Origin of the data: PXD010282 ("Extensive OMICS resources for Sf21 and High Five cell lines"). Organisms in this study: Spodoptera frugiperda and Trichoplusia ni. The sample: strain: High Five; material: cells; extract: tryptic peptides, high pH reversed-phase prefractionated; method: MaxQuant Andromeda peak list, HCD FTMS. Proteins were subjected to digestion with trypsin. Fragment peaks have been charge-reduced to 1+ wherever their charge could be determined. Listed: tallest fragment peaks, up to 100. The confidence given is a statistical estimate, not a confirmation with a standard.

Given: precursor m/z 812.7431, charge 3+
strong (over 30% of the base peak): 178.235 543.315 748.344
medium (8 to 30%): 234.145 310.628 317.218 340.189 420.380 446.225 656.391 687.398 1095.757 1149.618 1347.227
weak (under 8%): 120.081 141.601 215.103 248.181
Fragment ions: y2 = 234.145; y4 = 446.225; y6 = 687.398; y10 = 1149.618; b2 = 215.103; F immonium = 120.081
Top candidate: VDQDSDSVLQSLFDTVLKPDSK
Probability: 60%
Precursor neutral mass: 2435.207 Da